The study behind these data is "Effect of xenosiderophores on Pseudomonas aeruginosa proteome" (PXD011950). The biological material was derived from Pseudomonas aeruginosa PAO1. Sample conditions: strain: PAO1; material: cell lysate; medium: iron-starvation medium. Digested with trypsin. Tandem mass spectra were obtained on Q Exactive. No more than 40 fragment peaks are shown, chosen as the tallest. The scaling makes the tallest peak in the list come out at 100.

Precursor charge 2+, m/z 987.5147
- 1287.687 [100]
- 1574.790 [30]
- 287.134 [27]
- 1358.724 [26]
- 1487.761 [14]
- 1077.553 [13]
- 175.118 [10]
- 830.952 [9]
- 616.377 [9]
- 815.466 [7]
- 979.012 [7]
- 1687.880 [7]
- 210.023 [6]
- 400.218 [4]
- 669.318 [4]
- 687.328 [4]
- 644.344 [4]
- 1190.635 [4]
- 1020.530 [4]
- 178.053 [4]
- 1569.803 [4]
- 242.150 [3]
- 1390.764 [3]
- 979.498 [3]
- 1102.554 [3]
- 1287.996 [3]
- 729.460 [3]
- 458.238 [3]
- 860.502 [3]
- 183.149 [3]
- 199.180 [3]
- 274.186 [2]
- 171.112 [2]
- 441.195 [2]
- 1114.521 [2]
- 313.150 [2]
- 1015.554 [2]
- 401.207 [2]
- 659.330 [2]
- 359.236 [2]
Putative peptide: TGQISEAPLGC[+57.0215]MLGSLLAR [almost certain]
Modifications: carbamidomethylation on C11 | Molecular formula: C83H144N24O27S2 | Calculated mass: 1973.0074 Da | Bond coverage: 13 of 18 | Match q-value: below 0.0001 | Protein's organism: Pseudomonas aeruginosa
Ions assigned:
- internal-LG, 171.112
- y1, 175.118
- internal-QI, 242.150
- b3, 287.134
- y3, 359.236
- b4, 400.218
- y6, 616.377
- y12²⁺, 644.344
- a7, 659.330
- b7-H2O, 669.318
- b7, 687.328
- y7, 729.460
- y8, 860.502
- y9, 1020.530
- y10, 1077.553
- b11, 1114.521
- y11, 1190.635
- y12, 1287.687
- y13, 1358.724
- y14, 1487.761
- y15, 1574.790
- y16, 1687.880